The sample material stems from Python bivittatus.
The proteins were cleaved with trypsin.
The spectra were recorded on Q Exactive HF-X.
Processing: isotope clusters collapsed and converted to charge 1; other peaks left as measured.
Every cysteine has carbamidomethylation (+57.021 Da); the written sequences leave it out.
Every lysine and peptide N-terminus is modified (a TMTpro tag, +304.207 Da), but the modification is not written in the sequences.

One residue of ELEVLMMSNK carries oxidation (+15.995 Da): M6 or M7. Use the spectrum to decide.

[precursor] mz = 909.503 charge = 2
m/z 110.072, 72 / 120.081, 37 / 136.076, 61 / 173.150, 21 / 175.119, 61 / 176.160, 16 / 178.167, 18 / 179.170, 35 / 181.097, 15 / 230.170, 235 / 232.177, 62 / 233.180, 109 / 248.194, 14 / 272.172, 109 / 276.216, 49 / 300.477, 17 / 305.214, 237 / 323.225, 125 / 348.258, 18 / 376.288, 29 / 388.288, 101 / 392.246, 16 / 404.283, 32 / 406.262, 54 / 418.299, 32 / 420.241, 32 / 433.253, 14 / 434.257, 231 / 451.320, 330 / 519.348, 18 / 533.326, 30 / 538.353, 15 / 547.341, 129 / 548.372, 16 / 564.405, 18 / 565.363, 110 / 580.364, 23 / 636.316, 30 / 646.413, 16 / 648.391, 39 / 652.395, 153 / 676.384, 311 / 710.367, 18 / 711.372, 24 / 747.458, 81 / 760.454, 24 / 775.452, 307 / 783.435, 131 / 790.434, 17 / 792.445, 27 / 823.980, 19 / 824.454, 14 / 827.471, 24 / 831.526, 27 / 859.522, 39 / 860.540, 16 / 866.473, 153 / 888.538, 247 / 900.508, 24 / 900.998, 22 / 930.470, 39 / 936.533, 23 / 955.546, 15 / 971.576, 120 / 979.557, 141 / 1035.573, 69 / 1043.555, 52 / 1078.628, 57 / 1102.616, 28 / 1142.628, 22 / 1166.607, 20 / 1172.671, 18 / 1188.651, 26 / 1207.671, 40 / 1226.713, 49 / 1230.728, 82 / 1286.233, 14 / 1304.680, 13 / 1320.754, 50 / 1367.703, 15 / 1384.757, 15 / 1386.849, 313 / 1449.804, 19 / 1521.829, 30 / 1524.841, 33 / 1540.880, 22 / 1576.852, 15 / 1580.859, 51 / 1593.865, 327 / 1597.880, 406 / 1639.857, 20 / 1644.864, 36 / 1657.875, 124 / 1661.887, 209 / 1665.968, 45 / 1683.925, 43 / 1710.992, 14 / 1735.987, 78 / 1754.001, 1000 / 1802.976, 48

The signal assigned to y4 at 783.435 and b6 at 1035.573 is compatible with M6 and not with M7. Site assignment: M6 (ELEVLM[Oxidation]MSNK).

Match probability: 99%
Interpreted peaks:
  451.320 y1
  565.363 y2
  652.395 y3
  783.435 y4
  930.470 y5
  1043.555 y6
  1142.628 y7
  1384.757 y9
  434.257 b1
  547.341 b2
  676.384 b3
  775.452 b4
  888.538 b5
  1035.573 b6
  1166.607 b7
  866.473 y5-64
  979.557 y6-64
  1078.628 y7-64
  1207.671 y8-64
  1320.754 y9-64
  971.576 b6-64
  1102.616 b7-64
  406.262 a1
  519.348 a2
  648.391 a3
  747.458 a4
  860.540 a5
  900.998 p-17^2+
  305.214 tag ion